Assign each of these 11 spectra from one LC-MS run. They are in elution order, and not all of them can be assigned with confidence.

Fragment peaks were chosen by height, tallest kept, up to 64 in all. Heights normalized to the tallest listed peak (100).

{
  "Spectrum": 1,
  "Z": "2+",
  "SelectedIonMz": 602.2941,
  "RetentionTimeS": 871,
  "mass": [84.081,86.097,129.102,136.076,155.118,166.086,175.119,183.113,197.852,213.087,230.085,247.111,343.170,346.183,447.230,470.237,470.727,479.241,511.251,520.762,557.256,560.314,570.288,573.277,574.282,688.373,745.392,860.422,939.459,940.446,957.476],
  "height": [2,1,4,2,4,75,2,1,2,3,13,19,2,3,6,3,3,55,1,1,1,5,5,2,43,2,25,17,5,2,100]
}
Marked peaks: y1 = 175.119 | y3 = 346.183 | y4 = 447.230 | y5 = 560.314 | y6 = 688.373 | y7 = 745.392 | y8 = 860.422 | y9 = 957.476 | y9^2+ = 479.241 | b2 = 247.111 | y9-18 = 939.459 | y9-17 = 940.446 | y9-18^2+ = 470.237 | y9-17^2+ = 470.727 | b2-64 = 183.113 | internal PN[Deamidated] = 213.087 | internal PN[Deamidated]GQL = 511.251 | Imm-L/I = 86.097
Proposed peptides:
1. VM[Oxidation]PN[Deamidated]GQLTGNR (confidence 99%)
Organism: Sordaria macrospora; Observed mass: 1202.574 Da

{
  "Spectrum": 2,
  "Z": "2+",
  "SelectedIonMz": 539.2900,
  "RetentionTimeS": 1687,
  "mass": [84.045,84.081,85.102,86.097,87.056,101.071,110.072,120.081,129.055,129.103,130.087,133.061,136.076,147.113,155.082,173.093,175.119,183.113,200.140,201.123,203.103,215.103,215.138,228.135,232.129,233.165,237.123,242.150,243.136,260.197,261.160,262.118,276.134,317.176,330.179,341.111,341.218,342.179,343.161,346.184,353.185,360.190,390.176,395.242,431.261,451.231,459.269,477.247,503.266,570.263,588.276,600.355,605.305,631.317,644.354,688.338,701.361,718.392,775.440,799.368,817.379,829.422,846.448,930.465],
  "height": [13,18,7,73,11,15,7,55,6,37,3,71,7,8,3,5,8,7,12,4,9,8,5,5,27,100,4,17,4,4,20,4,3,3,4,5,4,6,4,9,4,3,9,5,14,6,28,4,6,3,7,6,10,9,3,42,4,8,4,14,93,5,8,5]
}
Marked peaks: y1 = 133.061 | y2 = 232.129 | y3 = 360.190 | b3 = 330.179 | b4 = 477.247 | b5 = 605.305 | b6 = 718.392 | b7 = 846.448 | y2-17 = 215.103 | y3-18 = 342.179 | y3-17 = 343.161 | b5-17 = 588.276 | b6-17 = 701.361 | b7-17 = 829.422 | internal LQV = 341.218 | internal NFQ = 390.176 | internal NFQL = 503.266 | Imm-Q-17 = 84.045 | Imm-K-17 = 84.081 | Imm-L/I = 86.097 | Imm-N = 87.056 | Imm-Q = 101.071 | Imm-F = 120.081
Proposed peptides:
1. SKNFQLQVN (confidence 98%)
Organism: Sordaria macrospora; Observed mass: 1076.565 Da

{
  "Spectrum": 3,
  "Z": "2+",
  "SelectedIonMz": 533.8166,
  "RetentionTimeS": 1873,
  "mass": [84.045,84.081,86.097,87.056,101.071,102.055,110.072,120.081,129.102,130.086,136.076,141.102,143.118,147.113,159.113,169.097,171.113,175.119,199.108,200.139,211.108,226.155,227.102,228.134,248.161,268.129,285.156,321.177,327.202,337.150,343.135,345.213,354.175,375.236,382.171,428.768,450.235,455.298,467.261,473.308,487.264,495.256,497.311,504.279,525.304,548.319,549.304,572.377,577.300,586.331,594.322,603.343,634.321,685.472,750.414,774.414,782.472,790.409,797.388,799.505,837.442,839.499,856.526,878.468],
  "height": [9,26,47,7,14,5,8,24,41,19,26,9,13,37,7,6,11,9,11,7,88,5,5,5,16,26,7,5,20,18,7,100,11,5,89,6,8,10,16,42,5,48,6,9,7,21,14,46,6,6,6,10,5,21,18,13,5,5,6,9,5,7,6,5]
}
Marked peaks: y1 = 147.113 | y2 = 248.161 | y3 = 345.213 | y4 = 473.308 | y5 = 572.377 | y7 = 799.505 | y8 = 856.526 | y8^2+ = 428.768 | b2 = 211.108 | b3 = 268.129 | b4 = 382.171 | b5 = 495.256 | b6 = 594.322 | y1-18 = 129.102 | y1-17 = 130.086 | y3-18 = 327.202 | y4-18 = 455.298 | y7-17 = 782.472 | y8-17 = 839.499 | b6-17 = 577.300 | a4 = 354.175 | a5 = 467.261 | p-17^2+ = 525.304 | internal PT-28 = 171.113 | internal PT = 199.108 | internal NL-28 = 200.139 | internal KP = 226.155 | internal NL = 228.134 | internal GNL = 285.156 | Imm-K-17 = 84.081 | Imm-L/I = 86.097 | Imm-N = 87.056
Proposed peptides:
1. ID[Dehydrated]GNLVKPTK (confidence 85%)
Organism: Sordaria macrospora; Observed mass: 1065.619 Da

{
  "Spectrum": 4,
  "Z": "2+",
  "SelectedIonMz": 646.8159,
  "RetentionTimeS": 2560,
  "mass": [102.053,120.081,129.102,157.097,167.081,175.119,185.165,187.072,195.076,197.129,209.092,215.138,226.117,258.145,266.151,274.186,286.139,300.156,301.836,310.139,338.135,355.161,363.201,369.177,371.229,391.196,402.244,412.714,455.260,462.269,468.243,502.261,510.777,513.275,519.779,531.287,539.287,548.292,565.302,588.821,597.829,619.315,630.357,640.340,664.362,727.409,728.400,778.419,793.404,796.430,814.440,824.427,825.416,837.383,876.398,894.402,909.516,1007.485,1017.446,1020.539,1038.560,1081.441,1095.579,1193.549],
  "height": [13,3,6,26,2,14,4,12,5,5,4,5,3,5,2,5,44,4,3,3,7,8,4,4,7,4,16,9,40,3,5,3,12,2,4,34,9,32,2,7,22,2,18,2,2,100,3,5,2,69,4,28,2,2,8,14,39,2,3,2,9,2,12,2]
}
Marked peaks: y1 = 175.119 | y2 = 274.186 | y3 = 402.244 | y4 = 531.287 | y5 = 630.357 | y6 = 727.409 | y7 = 894.402 | y8 = 1007.485 | y10 = 1193.549 | b2 = 157.097 | b3 = 286.139 | y4-18 = 513.275 | y7-98 = 796.430 | y7-18 = 876.398 | y8-98 = 909.516 | y8-98^2+ = 455.260 | y9-98 = 1038.560 | y9-98^2+ = 519.779 | y10-98 = 1095.579 | y10-98^2+ = 548.292 | b5-98 = 468.243 | b6-98 = 565.302 | b7-98 = 664.362 | b8-98 = 793.404 | b10-98 = 1020.539 | a2 = 129.102 | a3 = 258.145 | p-98^2+ = 597.829 | internal GE = 187.072 | internal PV = 197.129 | internal GEI = 300.156
Proposed peptides:
1. VGEIS[Phospho]PVEQVR (confidence 99%)
Organism: Sordaria macrospora; Observed mass: 1291.617 Da

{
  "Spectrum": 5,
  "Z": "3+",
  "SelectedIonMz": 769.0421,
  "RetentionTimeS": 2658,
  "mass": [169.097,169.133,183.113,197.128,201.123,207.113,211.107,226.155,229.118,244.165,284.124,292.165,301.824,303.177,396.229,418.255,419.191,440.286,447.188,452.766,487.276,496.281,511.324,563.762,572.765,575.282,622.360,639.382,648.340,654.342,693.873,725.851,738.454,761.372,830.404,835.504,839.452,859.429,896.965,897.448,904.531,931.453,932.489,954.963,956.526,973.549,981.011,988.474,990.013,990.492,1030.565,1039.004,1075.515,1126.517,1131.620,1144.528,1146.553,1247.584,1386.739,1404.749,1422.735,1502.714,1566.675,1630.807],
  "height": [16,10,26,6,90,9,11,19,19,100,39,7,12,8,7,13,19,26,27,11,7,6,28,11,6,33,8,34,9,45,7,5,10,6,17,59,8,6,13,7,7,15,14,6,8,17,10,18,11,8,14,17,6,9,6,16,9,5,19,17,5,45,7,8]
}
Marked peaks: y2 = 244.165 | y4 = 440.286 | y5 = 511.324 | y6 = 639.382 | y7 = 738.454 | y8 = 835.504 | y8^2+ = 418.255 | y11 = 1146.553 | y15 = 1502.714 | y16 = 1630.807 | y17^2+ = 897.448 | y18^2+ = 954.963 | y20^2+ = 1039.004 | b2 = 229.118 | y2-18 = 226.155 | y6-17 = 622.360 | y9-98 = 904.531 | y9-98^2+ = 452.766 | y10-98^2+ = 496.281 | y14-98^2+ = 654.342 | y15-98 = 1404.749 | y20-98^2+ = 990.013 | b2-18 = 211.107 | a2 = 201.123 | internal PA = 169.097 | internal VP-28 = 169.133 | internal VP = 197.128 | internal PAD = 284.124 | internal YK = 292.165 | internal PADY = 447.188 | internal PADYK = 575.282
Proposed peptides:
1. EVPADYKPSATGSS[Phospho]PVQAPVPK (confidence 95%)
Organism: Sordaria macrospora; Observed mass: 2304.104 Da

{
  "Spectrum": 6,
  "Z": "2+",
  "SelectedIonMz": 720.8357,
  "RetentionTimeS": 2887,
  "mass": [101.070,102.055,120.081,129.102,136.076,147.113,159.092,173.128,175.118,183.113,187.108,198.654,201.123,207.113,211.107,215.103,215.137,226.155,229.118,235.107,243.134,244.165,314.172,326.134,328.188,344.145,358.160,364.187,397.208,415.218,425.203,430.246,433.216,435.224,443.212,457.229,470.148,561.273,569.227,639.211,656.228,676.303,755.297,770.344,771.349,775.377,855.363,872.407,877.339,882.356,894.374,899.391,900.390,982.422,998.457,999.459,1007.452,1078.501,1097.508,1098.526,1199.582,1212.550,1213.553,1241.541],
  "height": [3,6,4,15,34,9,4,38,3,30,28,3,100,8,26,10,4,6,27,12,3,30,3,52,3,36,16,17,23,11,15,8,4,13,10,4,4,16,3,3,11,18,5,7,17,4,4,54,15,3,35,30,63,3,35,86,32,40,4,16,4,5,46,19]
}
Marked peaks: y1 = 147.113 | y2 = 244.165 | y3 = 430.246 | y6 = 770.344 | y7 = 899.391 | y8 = 998.457 | y10 = 1212.550 | b2 = 229.118 | b3 = 344.145 | b4 = 443.212 | y1-18 = 129.102 | y2-18 = 226.155 | y7-17 = 882.356 | b2-18 = 211.107 | b3-18 = 326.134 | b4-18 = 425.203 | a1 = 102.055 | a2 = 201.123 | a4 = 415.218 | internal VDV = 314.172 | internal VVE = 328.188 | internal EN[Ammonia-loss]EN = 470.148 | Imm-W = 159.092
Proposed peptides:
1. EVDVVEN[Ammonia-loss]ENWPK (confidence 40%)
2. EVDVVENEN[Ammonia-loss]WPK (confidence 35%)
Same sequence; the site is what is uncertain.
Observed mass: 1439.657 Da

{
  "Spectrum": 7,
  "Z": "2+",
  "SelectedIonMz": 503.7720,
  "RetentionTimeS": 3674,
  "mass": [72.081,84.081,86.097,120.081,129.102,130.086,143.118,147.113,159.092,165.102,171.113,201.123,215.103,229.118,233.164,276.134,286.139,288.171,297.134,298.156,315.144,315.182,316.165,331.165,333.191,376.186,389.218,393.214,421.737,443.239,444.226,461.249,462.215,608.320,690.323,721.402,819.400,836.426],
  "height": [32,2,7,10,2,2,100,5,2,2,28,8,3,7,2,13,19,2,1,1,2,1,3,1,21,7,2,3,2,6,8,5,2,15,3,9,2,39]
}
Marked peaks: y1 = 147.113 | y2 = 333.191 | y3 = 461.249 | y4 = 608.320 | y5 = 721.402 | y6 = 836.426 | b2 = 171.113 | b3 = 286.139 | y1-18 = 129.102 | y1-17 = 130.086 | y2-18 = 315.182 | y2-17 = 316.165 | y3-18 = 443.239 | y3-17 = 444.226 | y6-17 = 819.400 | a2 = 143.118 | internal DL-28 = 201.123 | internal VD = 215.103 | internal DL = 229.118 | internal FQ = 276.134 | internal QW = 315.144 | internal DLF = 376.186 | internal LFQ = 389.218 | internal FQW = 462.215 | Imm-V = 72.081 | Imm-K-17 = 84.081 | Imm-L/I = 86.097 | Imm-F = 120.081 | Imm-W = 159.092
Proposed peptides:
1. AVDLFQWK (confidence 99%)
Organism: Sordaria macrospora; Observed mass: 1005.529 Da

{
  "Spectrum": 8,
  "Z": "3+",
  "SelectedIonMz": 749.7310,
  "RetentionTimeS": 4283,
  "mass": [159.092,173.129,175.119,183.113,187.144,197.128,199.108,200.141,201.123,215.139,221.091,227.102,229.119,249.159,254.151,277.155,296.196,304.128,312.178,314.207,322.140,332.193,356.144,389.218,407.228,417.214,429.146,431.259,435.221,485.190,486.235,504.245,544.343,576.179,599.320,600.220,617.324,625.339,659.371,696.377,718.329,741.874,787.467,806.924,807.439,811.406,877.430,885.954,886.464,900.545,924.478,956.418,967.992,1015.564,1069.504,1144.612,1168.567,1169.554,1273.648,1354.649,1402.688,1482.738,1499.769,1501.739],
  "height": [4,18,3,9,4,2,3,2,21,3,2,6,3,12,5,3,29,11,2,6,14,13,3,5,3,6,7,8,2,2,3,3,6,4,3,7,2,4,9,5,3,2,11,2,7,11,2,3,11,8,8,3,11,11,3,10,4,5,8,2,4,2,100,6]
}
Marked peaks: y3 = 332.193 | y4 = 431.259 | y5 = 544.343 | y6 = 659.371 | y7 = 787.467 | y8 = 900.545 | y9 = 1015.564 | y10 = 1144.612 | y11 = 1273.648 | y12 = 1402.688 | y13 = 1499.769 | y14^2+ = 806.924 | y16^2+ = 885.954 | b2 = 201.123 | b3 = 314.207 | y13-17 = 1482.738 | y13-17^2+ = 741.874 | y16-17^2+ = 877.430 | b2-18 = 183.113 | b3-18 = 296.196 | b6-18 = 617.324 | a2 = 173.129 | internal TL-28 = 187.144 | internal TL-18 = 197.128 | internal PE-28 = 199.108 | internal TL = 215.139 | internal YG = 221.091 | internal PE = 227.102 | internal DI = 229.119 | internal LY-28 = 249.159 | internal LY = 277.155 | internal YGT-18 = 304.128 | internal YGT = 322.140 | internal PEE = 356.144 | internal LYGT = 435.221
Proposed peptides:
1. ISLYGTLPEEEDIKDIVGQK (confidence 99%)
Organism: Sordaria macrospora; Observed mass: 2246.171 Da

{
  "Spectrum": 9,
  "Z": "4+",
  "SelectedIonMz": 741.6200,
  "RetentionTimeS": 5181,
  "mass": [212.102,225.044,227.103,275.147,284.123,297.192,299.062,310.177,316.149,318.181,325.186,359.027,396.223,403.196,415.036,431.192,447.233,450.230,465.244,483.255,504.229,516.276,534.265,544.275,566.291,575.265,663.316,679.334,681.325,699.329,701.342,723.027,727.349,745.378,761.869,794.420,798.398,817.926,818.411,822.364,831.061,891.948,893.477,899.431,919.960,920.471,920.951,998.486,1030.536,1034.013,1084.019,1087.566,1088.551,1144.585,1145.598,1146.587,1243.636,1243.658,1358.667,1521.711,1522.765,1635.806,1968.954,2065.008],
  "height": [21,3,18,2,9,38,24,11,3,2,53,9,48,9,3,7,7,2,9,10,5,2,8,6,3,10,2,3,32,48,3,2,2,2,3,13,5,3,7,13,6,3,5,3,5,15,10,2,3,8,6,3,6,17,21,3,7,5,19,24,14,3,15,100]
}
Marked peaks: y2 = 310.177 | y3 = 447.233 | y4 = 534.265 | y5 = 681.325 | y6 = 794.420 | y7 = 893.477 | y8 = 1030.536 | y9 = 1087.566 | y10 = 1144.585 | y11 = 1243.658 | y12 = 1358.667 | y14^2+ = 817.926 | y16^2+ = 919.960 | y18 = 2065.008 | b3 = 212.102 | b4 = 325.186 | b5 = 396.223 | b6 = 483.255 | b8 = 699.329 | b9 = 798.398 | y5-18 = 663.316 | b6-18 = 465.244 | b7-18 = 566.291 | a4 = 297.192 | internal PE = 227.103 | internal PEG = 284.123 | internal TDV = 316.149 | internal GFL = 318.181 | internal PEGF = 431.192 | internal PEGFL = 544.275 | y10 13C = 1145.598
Proposed peptides:
1. [Delta:H(2)C(2)]-AGGLASTDVTPEGFLYDVGGHVIFSHYK (confidence 90%)
Organism: Sordaria macrospora; Observed mass: 2962.451 Da

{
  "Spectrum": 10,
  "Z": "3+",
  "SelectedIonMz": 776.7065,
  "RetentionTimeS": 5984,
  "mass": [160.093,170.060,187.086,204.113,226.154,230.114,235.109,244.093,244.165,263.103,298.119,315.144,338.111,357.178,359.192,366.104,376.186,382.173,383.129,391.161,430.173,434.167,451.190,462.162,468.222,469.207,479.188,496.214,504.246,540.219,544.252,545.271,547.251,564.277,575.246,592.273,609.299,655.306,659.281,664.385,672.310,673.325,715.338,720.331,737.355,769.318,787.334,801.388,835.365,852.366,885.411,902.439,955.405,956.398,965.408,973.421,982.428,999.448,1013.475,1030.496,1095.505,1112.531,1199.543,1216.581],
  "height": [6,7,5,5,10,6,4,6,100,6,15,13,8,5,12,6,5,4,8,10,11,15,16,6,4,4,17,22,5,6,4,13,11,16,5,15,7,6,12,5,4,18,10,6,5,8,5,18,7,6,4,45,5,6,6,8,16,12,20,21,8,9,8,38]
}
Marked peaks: y2 = 244.165 | y3 = 359.192 | y4 = 545.271 | y5 = 673.325 | y6 = 801.388 | y7 = 902.439 | y8 = 1030.496 | y9 = 1216.581 | b4 = 383.129 | b5 = 496.214 | b6 = 609.299 | b7 = 737.355 | b9 = 999.448 | b10 = 1112.531 | y2-18 = 226.154 | y7-17 = 885.411 | y8-17 = 1013.475 | y9-17 = 1199.543 | b4-17 = 366.104 | b5-17 = 479.188 | b6-17 = 592.273 | b7-17 = 720.331 | b8-17 = 835.365 | b9-17 = 982.428 | b10-17 = 1095.505 | a5 = 468.222 | internal QT = 230.114 | internal DF-28 = 235.109 | internal QD = 244.093 | internal DF = 263.103 | internal WQ = 315.144 | internal LQD = 357.178 | internal DFI = 376.186 | internal D[Dehydrated]GNL = 382.173 | internal QDF = 391.161 | internal QWD = 430.173 | internal LQDF = 504.246 | internal WQTQ = 544.252
Proposed peptides:
1. ND[Dehydrated]GNLLQDFIWQTQQWDPK (confidence 85%)
Organism: Sordaria macrospora; Observed mass: 2327.098 Da

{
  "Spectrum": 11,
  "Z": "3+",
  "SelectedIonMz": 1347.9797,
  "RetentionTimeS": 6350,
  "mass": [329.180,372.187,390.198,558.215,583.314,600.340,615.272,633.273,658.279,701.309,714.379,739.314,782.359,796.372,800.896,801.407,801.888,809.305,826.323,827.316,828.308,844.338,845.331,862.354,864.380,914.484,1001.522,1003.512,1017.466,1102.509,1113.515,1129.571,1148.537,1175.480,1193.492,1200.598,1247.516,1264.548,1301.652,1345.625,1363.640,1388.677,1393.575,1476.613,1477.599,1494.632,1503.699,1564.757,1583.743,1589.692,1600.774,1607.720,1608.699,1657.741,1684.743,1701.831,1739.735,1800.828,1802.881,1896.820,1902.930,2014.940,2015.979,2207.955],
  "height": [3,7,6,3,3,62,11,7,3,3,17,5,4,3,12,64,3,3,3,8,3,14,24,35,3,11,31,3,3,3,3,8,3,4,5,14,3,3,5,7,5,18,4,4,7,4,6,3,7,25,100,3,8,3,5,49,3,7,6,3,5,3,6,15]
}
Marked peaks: y3 = 390.198 | y5 = 600.340 | y6 = 714.379 | y7 = 801.407 | y8 = 914.484 | y9 = 1001.522 | y10 = 1129.571 | y11 = 1200.598 | y12 = 1301.652 | y13 = 1388.677 | y14 = 1503.699 | y15 = 1600.774 | y15^2+ = 800.896 | y16 = 1701.831 | y19 = 2015.979 | b9 = 862.354 | b12 = 1193.492 | b13 = 1264.548 | b14 = 1393.575 | b15 = 1494.632 | b16 = 1607.720 | y3-18 = 372.187 | y5-17 = 583.314 | y15-17 = 1583.743 | b6-17 = 558.215 | b7-18 = 658.279 | b9-18 = 844.338 | b9-17 = 845.331 | b12-18 = 1175.480 | b13-17 = 1247.516 | b15-18 = 1476.613 | b15-17 = 1477.599 | b16-18 = 1589.692 | internal LNT = 329.180
Proposed peptides:
1. TQGSSNTGEPSFAETIM[Oxidation]SALNTVTPDSTAQSISNPLENK selected as M+1 (confidence 90%)
Organism: Sordaria macrospora; Observed mass: 4040.917 Da (M+1 peak)

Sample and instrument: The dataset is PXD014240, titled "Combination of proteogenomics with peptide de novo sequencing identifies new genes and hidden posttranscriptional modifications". Sample origin: Sordaria macrospora. The sample: strain: R19027 (wild type); genotype: wild type; genome: PRJNA391581; material: mycelium; time: 7 days; medium: BMM liquid medium; method: trypsin digestion, pH 8. Digested with trypsin.